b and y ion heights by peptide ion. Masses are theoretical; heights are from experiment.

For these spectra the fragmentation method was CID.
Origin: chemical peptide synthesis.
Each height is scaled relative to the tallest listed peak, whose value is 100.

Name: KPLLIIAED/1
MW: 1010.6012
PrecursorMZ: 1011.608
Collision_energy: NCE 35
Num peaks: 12
334.124 1 y3
339.239 6 b3
447.209 2 y4
452.323 11 b4
560.293 1 y5
565.407 40 b5
673.377 4 y6
678.491 62 b6
749.528 59 b7
786.461 3 y7
878.571 100 b8
883.513 6 y8

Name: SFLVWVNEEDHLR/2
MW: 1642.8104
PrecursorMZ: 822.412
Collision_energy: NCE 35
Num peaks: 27
235.108 3 b2
288.203 3 y2
348.192 29 b3
399.691 1 y6 2+
425.262 14 y3
447.260 14 b4
506.246 3 y8 2+
540.289 10 y4
633.340 16 b5
669.331 15 y5
678.815 1 b11 2+
732.408 10 b6
735.357 1 b12 2+
778.896 1 y12 2+
798.374 14 y6
846.451 1 b7
912.417 83 y7
975.493 3 b8
1011.485 75 y8
1104.536 2 b9
1197.565 100 y9
1219.563 2 b10
1296.633 15 y10
1356.622 4 b11
1409.717 2 y11
1469.706 6 b12
1556.786 1 y12

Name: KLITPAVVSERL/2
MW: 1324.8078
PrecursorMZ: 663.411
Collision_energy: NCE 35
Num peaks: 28
242.186 3 b2
288.203 2 y2
355.270 7 b3
362.242 1 b7 2+
387.229 1 y7 2+
417.246 2 y3
435.756 4 y8 2+
455.292 1 b9 2+
456.318 19 b4
486.280 3 y9 2+
504.278 7 y4
519.813 1 b10 2+
553.371 3 b5
597.864 23 b11 2+
599.364 3 y11 2+
603.346 9 y5
624.408 2 b6
702.414 5 y6
723.476 4 b7
773.452 4 y7
822.545 5 b8
870.504 100 y8
909.577 4 b9
971.552 48 y9
1038.619 2 b10
1084.636 41 y10
1194.720 1 b11
1197.720 20 y11

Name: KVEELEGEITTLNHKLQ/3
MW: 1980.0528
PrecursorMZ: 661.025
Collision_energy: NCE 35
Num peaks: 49
228.171 3 b2
260.160 4 y2
263.161 1 y4 2+
300.174 1 b5 2+
320.182 2 y5 2+
357.213 4 b3
376.724 4 y6 2+
388.255 7 y3
393.206 1 b7 2+
427.248 5 y7 2+
457.727 5 b8 2+
477.772 10 y8 2+
486.256 4 b4
514.269 6 b9 2+
525.314 14 y4
534.314 14 y9 2+
564.793 15 b10 2+
598.835 2 y10 2+
599.340 13 b5
615.317 3 b11 2+
627.346 15 y11 2+
639.357 33 y5
671.859 2 b12 2+
691.867 10 y12 2+
728.383 11 b6
748.409 21 y13 2+
752.441 12 y6
785.404 7 b7
797.410 12 b14 2+
812.931 23 y14 2+
853.489 25 y7
861.457 37 b15 2+
877.452 72 y15 2+
914.447 44 b8
917.999 67 b16 2+
926.986 100 y16 2+
954.537 17 y8
1027.531 20 b9
1067.621 3 y9
1128.578 4 b10
1196.663 1 y10
1229.626 3 b11
1253.685 3 y11
1342.710 1 b12
1382.727 1 y12
1456.753 1 b13
1495.812 1 y13
1593.812 1 b14
1624.854 1 y14

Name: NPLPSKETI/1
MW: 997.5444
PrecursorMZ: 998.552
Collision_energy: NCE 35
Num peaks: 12
325.187 3 b3
362.192 1 y3
422.240 1 b4
490.287 6 y4
509.272 1 b5
577.319 2 y5
637.367 6 b6
674.372 100 y6
766.409 12 b7
787.456 24 y7
867.457 19 b8
884.509 17 y8

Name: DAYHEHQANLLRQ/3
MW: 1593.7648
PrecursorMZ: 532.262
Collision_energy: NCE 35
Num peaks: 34
152.092 1 y2 2+
187.071 7 b2
244.100 2 b4 2+
265.176 1 y4 2+
303.178 18 y2
322.198 2 y5 2+
350.135 4 b3
377.151 15 b6 2+
416.262 73 y3
421.746 13 y7 2+
441.180 95 b7 2+
476.699 94 b8 2+
487.194 17 b4
490.275 18 y8 2+
529.346 1 y4
554.797 22 y9 2+
590.263 46 b10 2+
616.236 12 b5
623.326 56 y10 2+
643.389 100 y5
646.805 3 b11 2+
704.858 77 y11 2+
714.426 69 y6
724.855 54 b12 2+
740.376 3 y12 2+
753.295 52 b6
842.484 11 y7
881.354 3 b7
952.391 3 b8
979.543 4 y8
1066.434 1 b9
1108.586 1 y9
1179.518 1 b10
1292.602 1 b11

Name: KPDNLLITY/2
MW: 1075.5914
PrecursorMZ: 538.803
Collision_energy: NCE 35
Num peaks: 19
182.081 21 y1
226.155 1 b2
228.116 1 b4 2+
283.129 68 y2
341.182 1 b3
341.200 1 b6 2+
396.213 8 y3
397.742 3 b7 2+
448.266 18 b8 2+
455.225 1 b4
509.297 3 y4
568.309 4 b5
622.381 1 y5
681.393 17 b6
736.424 1 y6
794.477 100 b7
851.451 1 y7
895.525 38 b8
948.504 1 y8

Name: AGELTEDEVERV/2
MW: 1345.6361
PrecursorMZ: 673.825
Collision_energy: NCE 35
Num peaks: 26
258.108 8 b3
274.187 12 y2
371.193 10 b4
373.688 1 y6 2+
403.230 20 y3
438.209 1 y7 2+
472.240 8 b5
488.733 1 y8 2+
502.298 17 y4
545.275 5 y9 2+
601.283 19 b6
609.796 5 y10 2+
615.286 100 b11 2+
631.341 11 y5
638.307 2 y11 2+
716.310 6 b7
746.368 36 y6
845.352 8 b8
875.411 43 y7
944.421 12 b9
976.458 63 y8
1073.463 11 b10
1089.542 14 y9
1218.585 1 y10
1229.564 1 b11
1275.606 1 y11

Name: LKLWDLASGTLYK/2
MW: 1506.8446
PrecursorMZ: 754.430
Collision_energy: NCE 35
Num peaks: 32
242.186 11 b2
310.176 8 y2
355.270 11 b3
370.203 1 y7 2+
385.234 1 b6 2+
423.260 4 y3
464.269 1 b8 2+
484.258 1 y9 2+
492.779 1 b9 2+
524.308 5 y4
541.350 11 b4
543.303 2 b10 2+
577.298 1 y10 2+
581.329 13 y5
633.840 1 y11 2+
656.377 29 b5
668.361 27 y6
681.377 2 b12 2+
697.888 28 y12 2+
739.398 35 y7
769.461 10 b6
840.498 17 b7
852.483 45 y8
927.530 10 b8
967.509 48 y9
984.551 4 b9
1085.599 5 b10
1153.589 74 y10
1198.683 9 b11
1266.673 100 y11
1361.746 12 b12
1394.768 1 y12

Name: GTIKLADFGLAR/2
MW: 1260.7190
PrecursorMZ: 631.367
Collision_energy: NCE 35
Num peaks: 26
246.156 2 y2
272.160 2 b3
350.205 1 b7 2+
359.240 2 y3
400.255 5 b4
416.262 8 y4
431.743 1 y8 2+
452.250 1 b9 2+
495.790 39 y9 2+
508.792 1 b10 2+
513.340 25 b5
544.311 1 b11 2+
552.332 11 y10 2+
563.330 100 y5
584.377 10 b6
602.856 3 y11 2+
678.357 22 y6
699.404 58 b7
749.394 73 y7
846.472 4 b8
862.478 82 y8
903.493 2 b9
990.573 12 y9
1016.578 2 b10
1087.615 3 b11
1103.657 1 y10

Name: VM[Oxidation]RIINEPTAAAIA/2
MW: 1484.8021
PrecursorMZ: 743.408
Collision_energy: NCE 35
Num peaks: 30
203.139 1 y2
247.111 1 b2
274.176 1 y3
345.213 1 y4
403.212 1 b3
416.250 1 y5
485.263 1 b8 2+
516.296 2 b4
517.298 1 y6
571.305 3 b10 2+
606.824 12 b11 2+
614.351 7 y7
620.356 2 y12 2+
629.380 6 b5
642.342 100 b12 2+
693.874 1 y13 2+
698.884 90 b13 2+
743.393 1 y8
743.423 1 b6
857.436 2 y9
872.466 9 b7
969.519 1 b8
970.520 1 y10
1070.566 2 b9
1083.604 1 y11
1141.603 3 b10
1212.641 4 b11
1239.706 1 y12
1283.678 6 b12
1386.741 1 y13

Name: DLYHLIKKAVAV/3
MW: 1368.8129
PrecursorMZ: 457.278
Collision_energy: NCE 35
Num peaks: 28
189.123 2 y2
229.118 7 b2
265.124 1 b4 2+
288.192 1 y3
308.213 1 y6 2+
321.666 1 b5 2+
359.229 1 y4
364.755 4 y7 2+
392.182 1 b3
421.297 4 y8 2+
442.255 10 b7 2+
487.324 1 y5
489.827 13 y9 2+
506.303 1 b8 2+
529.241 1 b4
541.821 1 b9 2+
571.358 100 y10 2+
591.356 10 b10 2+
615.419 3 y6
626.874 35 b11 2+
627.900 6 y11 2+
642.325 2 b5
728.503 2 y7
755.409 2 b6
841.587 2 y8
883.504 1 b7
978.646 1 y9
1082.636 1 b9

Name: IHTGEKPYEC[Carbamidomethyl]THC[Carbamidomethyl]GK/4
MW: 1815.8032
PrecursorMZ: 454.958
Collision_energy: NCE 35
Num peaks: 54
147.113 1 y1
201.429 1 y5 3+
204.134 1 y2
205.113 3 b4 2+
251.116 46 y4 2+
251.150 46 b2
255.141 1 b7 3+
301.639 2 y5 2+
309.496 1 b8 3+
333.682 1 b6 2+
352.141 5 y8 3+
352.198 5 b3
352.510 5 b9 3+
364.165 10 y3
381.655 8 y6 2+
382.208 8 b7 2+
384.492 100 y9 3+
405.854 2 b10 3+
409.219 3 b4
427.190 81 y10 3+
439.536 18 b11 3+
446.176 94 y7 2+
463.740 3 b8 2+
470.204 5 y11 3+
485.222 3 b12 3+
489.211 27 y12 3+
501.224 10 y4
522.894 91 y13 3+
527.708 14 y8 2+
528.261 11 b9 2+
538.262 13 b5
538.566 13 b13 3+
557.573 17 b14 3+
568.580 43 y14 3+
576.234 80 y9 2+
602.271 6 y5
640.282 6 y10 2+
658.801 1 b11 2+
666.357 7 b6
704.803 4 y11 2+
727.330 1 b12 2+
733.314 6 y12 2+
762.302 4 y6
763.410 2 b7
783.837 2 y13 2+
807.345 1 b13 2+
835.856 1 b14 2+
852.367 1 y14 2+
891.345 2 y7
926.473 1 b8
1054.408 1 y8
1055.516 1 b9
1151.461 1 y9
1279.556 1 y10

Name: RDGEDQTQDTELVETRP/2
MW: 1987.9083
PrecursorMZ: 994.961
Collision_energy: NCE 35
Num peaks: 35
329.157 2 b3
373.219 21 y3
458.199 11 b4
465.699 1 b8 2+
502.262 3 y4
530.269 1 y9 2+
573.226 87 b5
601.330 4 y5
701.285 4 b6
714.414 18 y6
744.334 1 b13 2+
766.365 1 y13 2+
802.333 2 b7
843.457 3 y7
859.379 1 b15 2+
859.397 1 y15 2+
916.911 1 y16 2+
930.391 10 b8
937.430 52 b16 2+
944.505 100 y8
1045.418 88 b9
1059.532 6 y9
1146.466 3 b10
1187.590 2 y10
1275.508 12 b11
1288.638 7 y11
1388.592 7 b12
1416.697 44 y12
1487.661 13 b13
1531.724 7 y13
1616.703 26 b14
1717.751 14 b15
1717.787 14 y15
1832.814 1 y16
1873.852 1 b16